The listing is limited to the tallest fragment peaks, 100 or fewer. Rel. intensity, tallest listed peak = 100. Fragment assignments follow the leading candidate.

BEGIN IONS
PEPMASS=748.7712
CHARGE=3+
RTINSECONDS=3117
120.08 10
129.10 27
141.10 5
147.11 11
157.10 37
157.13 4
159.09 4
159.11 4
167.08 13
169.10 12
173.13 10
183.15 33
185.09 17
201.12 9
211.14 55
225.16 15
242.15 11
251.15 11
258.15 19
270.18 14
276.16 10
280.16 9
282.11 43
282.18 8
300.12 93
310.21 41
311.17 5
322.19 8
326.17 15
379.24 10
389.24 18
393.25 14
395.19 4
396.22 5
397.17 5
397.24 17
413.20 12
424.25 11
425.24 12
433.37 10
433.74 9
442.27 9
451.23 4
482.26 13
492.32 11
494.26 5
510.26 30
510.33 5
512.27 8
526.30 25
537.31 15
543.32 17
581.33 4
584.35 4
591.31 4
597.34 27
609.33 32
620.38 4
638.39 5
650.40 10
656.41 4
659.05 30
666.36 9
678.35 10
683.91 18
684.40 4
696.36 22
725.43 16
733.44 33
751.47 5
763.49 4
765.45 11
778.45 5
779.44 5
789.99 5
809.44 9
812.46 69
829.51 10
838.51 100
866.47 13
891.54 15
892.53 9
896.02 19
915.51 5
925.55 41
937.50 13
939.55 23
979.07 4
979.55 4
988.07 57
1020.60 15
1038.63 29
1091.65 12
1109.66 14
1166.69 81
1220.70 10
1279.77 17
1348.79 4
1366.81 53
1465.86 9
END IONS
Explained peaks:
838.51  y16²⁺
300.12  internal PSD
1166.69  y11
812.46  y7
988.07  y19²⁺
211.14  internal IP
1366.81  y13
282.11  internal PSD-H2O
925.55  y8
310.21  internal PLV
157.10  b2
183.15  internal IP-CO
733.44  y14²⁺
609.33  internal PSDPLV
510.26  internal PSDPL
659.05  y19³⁺
1038.63  y9
597.34  y5
129.10  a2
526.30  y4
939.55  y18²⁺
896.02  y17²⁺
258.15  y2-H2O
683.91  y13²⁺
389.24  y3
397.24  internal PLVS
1279.77  y12
185.09  internal PS
725.43  y6
326.17  internal DPL
1109.66  y10
270.18  b3
167.08  internal PS-H2O
413.20  internal IPSD
425.24  internal DPLV
1091.65  y10-H2O
251.15  internal HL
242.15  internal IGA
147.11  y1
276.16  y2
829.51  y16-H2O²⁺
173.13  internal SI-CO
1465.86  y14
201.12  internal SI
322.19  internal AHL
397.17  internal PSDP
789.99  y15²⁺
510.33  internal PLVSI
979.55  y19-NH3²⁺
1348.79  y13-H2O
979.07  y19-H2O²⁺
451.23  internal AHLE
Leading candidate: VGIPSDPLVSIGALISKAHLEK
Certainty: 99%
Other contenders: none in contention
Mods: none | Formula: C102H174N26O30 | Calculated monoisotopic mass: 2243.2889 Da | Backbone bonds with an ion: 20 of 21 | Protein match: 2-aminomuconic semialdehyde dehydrogenase (ALDH8A1, Q9H2A2) | Order not shown by the fragments: V1-G2

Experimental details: The sample originates from Homo sapiens. Peptides were generated by digestion with trypsin. The method of fragmentation was HCD.